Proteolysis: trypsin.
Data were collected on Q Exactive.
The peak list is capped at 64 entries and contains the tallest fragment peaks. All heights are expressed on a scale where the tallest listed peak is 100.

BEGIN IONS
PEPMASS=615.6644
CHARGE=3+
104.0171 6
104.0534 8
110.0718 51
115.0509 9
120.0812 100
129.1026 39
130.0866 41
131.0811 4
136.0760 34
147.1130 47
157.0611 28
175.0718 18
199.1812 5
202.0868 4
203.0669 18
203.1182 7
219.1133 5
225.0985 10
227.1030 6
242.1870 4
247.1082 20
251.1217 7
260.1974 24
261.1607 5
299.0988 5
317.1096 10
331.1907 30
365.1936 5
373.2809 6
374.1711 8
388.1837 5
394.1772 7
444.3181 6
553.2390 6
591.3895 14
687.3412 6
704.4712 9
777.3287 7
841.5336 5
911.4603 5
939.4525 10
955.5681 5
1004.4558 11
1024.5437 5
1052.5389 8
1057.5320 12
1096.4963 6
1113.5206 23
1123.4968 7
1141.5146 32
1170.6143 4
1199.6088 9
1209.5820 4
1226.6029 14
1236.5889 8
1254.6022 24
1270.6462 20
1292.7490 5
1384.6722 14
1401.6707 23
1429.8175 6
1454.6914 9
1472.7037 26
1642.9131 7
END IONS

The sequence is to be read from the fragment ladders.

Precursor (3+) at m/z 615.6644: neutral mass 1843.971 Da.

We read the y series from the C-terminus, starting from water plus a proton (19.018):
y1 147.1130: +128.0952 = K
y2 260.1974: +113.0844 = L/I
y3 373.2809: +113.0835 = L/I
y4 444.3181: +71.0372 = A
y5 591.3895: +147.0714 = F
y6 704.4712: +113.0817 = L/I
y7 841.5336: +137.0624 = H
y8 955.5681: +114.0345 = N
y ion 1292.7490: +337.1809 = an open gap
y ion 1429.8175: +137.0685 = H
y ion 1642.9131: +213.0956 = a gap (could be N + V, in either order)
The last y ion falls 202.07 short of MH+, which corresponds to a gap (could be A + M, or C + V, or D + S, in either order)

b ladder (N-terminus first), start = proton (1.007):
b2 203.0669: +202.0596 = a gap (could be A + M, or C + V, or D + S, in either order)
b ion 317.1096: +114.0427 = tentatively N, or G + G
b ion 553.2390: +236.1294 = a gap (could be H + V, in either order)
b ion 777.3287: +224.0897 = a gap (could be H + S, in either order)
b ion 1004.4558: +227.1271 = a gap (could be A + R, or L/I + N, or Q + V, in either order)
b ion 1141.5146: +137.0588 = H
b ion 1254.6022: +113.0876 = L/I
b ion 1401.6707: +147.0685 = F
b ion 1472.7037: +71.0330 = A
Mass difference, last b ion to MH+ minus H2O: 354.26 = an open gap

From b 317.1096, y 1429.8175 and the neutral mass: 99.06 = V
From b 777.3287, y 955.5681 and the neutral mass: 113.09 = L/I

So far the sequence reads [gap 202.0596][gap 114.0427]VH[gap 224.0897]LNHLFALLK, with masses in place of the unread parts. L stands for leucine or isoleucine, which have the same mass.

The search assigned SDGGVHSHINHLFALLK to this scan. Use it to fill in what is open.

SD weighs 202.059, for the gap of 202.0596.
GG weighs 114.043, for the gap of 114.0427.
SH weighs 224.091, for the gap of 224.0897.
Its calculated mass is 1843.969 Da, and the precursor gives 1843.971.

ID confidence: 0.99
Ion assignments:
147.1130: y1
260.1974: y2
373.2809: y3
444.3181: y4
591.3895: y5
704.4712: y6
841.5336: y7
955.5681: y8
1292.7490: y11
1429.8175: y12
1642.9131: y15
203.0669: b2
317.1096: b4
553.2390: b6
777.3287: b8
1004.4558: b10
1141.5146: b11
1254.6022: b12
1401.6707: b13
1472.7037: b14
129.1026: y1-H2O
130.0866: y1-NH3
242.1870: y2-H2O
299.0988: b4-H2O
1123.4968: b11-H2O
1236.5889: b12-H2O
1454.6914: b14-H2O
175.0718: a2
1113.5206: a11
1226.6029: a12
115.0509: GG internal
219.1133: FA internal
225.0985: HS internal
261.1607: LF internal
365.1936: HIN internal
110.0718: imm H
120.0812: imm F